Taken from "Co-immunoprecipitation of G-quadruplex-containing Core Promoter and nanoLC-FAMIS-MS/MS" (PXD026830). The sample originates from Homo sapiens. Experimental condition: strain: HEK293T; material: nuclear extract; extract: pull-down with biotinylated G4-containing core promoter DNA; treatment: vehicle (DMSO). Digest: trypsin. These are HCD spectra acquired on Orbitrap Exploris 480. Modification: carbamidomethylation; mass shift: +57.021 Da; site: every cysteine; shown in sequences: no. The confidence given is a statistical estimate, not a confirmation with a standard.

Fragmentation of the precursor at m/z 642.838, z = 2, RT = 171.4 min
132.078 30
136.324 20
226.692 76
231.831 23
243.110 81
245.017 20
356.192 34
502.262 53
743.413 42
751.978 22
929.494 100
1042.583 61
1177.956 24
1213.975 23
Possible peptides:
1. NQLWQLPTER - 0.90
Cleavages seen: 4 of 9 | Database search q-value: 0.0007 | Protein: Ribosome biogenesis regulatory protein homolog (RRS1, Q15050) | Taxon: Homo sapiens | Observed mass: 1283.661 Da | Order not fixed by the main ion series: N1-Q2, Q5-L6, P7-R10
Ion assignments:
m/z 243.11: b2
m/z 356.19: b3
m/z 502.26: y4
m/z 743.41: y6
m/z 929.49: y7
m/z 1042.58: y8